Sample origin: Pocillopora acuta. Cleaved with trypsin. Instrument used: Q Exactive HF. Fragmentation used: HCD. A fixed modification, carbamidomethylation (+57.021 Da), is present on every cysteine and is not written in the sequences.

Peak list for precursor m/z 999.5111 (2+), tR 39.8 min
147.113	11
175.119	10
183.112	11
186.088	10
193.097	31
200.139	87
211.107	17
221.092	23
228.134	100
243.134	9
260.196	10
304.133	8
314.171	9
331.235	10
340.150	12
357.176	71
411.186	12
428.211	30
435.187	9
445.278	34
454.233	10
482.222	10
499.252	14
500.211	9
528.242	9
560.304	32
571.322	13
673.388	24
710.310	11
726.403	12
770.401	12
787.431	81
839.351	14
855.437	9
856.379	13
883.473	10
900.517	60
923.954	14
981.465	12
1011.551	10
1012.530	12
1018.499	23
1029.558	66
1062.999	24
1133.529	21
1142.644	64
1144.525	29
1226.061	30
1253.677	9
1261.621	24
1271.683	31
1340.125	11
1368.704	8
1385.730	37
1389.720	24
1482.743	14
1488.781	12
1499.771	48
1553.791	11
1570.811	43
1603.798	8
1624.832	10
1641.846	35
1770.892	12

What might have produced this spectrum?
- NLEAANNELEINLDNALK [0.99]

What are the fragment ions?
147.113: y1, 186.088: internal AN, 200.139: a2, 211.107: b2-NH3, 228.134: b2, 243.134: internal LE, 260.196: y2, 314.171: internal LEA, 331.235: y3, 340.150: b3-NH3, 357.176: b3, 411.186: b4-NH3, 428.211: b4, 445.278: y4, 482.222: b5-NH3, 499.252: b5, 560.304: y5, 673.388: y6, 710.310: b7-NH3, 770.401: y7-NH3, 787.431: y7, 839.351: b8-NH3, 856.379: b8, 900.517: y8, 1011.551: y9-H2O, 1012.530: y9-NH3, 1029.558: y9, 1142.644: y10, 1253.677: y11-H2O, 1271.683: y11, 1368.704: y12-NH3, 1385.730: y12, 1482.743: y13-NH3, 1499.771: y13, 1553.791: y14-NH3, 1570.811: y14, 1624.832: y15-NH3, 1641.846: y15, 1770.892: y16